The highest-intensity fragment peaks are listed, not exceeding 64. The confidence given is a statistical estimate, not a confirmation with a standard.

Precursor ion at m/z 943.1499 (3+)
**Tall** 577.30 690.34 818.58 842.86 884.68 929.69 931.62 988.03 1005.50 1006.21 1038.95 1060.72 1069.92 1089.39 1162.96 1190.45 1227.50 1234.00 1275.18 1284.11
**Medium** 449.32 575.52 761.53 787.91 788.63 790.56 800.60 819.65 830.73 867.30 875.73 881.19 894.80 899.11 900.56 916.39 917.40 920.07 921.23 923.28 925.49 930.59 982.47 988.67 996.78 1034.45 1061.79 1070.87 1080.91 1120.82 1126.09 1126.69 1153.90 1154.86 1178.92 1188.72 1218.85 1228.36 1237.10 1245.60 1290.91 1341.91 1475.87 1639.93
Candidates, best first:
1) FNIEFTTVDTTKLEQIEGAIQSNTK (99%)
Precursor mass error: -0.3 ppm | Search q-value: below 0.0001 | Taxon: Staphylococcus aureus | Stretches of unproven order: F1-N2, V8-D9, T11-E14, I16-E17, T24-K25
Labelled peaks:
1227.50: y22(2+)
1162.96: y21(2+)
1284.11: y23(2+)
818.58: y8
1089.39: y20(2+)
1190.45: b21(2+)
988.03: y18(2+)
1234.00: b22(2+)
1005.50: b17(2+)
1069.92: b19(2+)
1038.95: y19(2+)
1060.72: y10
884.68: b15(2+)
577.30: y5
690.34: y6
1188.72: y11
881.19: y16(2+)
1639.93: b14
996.78: b17-H2O(2+)
819.65: y8+i
1061.79: y10+i
1126.09: b20(2+)
800.60: y8-H2O
761.53: y7
449.32: y4
830.73: y15(2+)
1290.91: b23(2+)
875.73: b15-H2O(2+)
1034.45: b18(2+)

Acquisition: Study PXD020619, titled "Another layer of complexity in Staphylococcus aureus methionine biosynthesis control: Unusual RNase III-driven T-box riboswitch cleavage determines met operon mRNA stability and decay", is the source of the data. The sample is from Staphylococcus aureus subsp. aureus str. Newman. Conditions of this sample: strain: Newman; material: cells; medium: chemically defined medium without methionine; treatment: methionine addition after methionine deprivation; dose: 10 mM methionine; time: 60 min after methionine addition; method: Orbitrap Elite, label-free. Proteins were subjected to digestion with trypsin. Frag. method: CID. Fragment masses are of low resolution, good to about 0.5 m/z.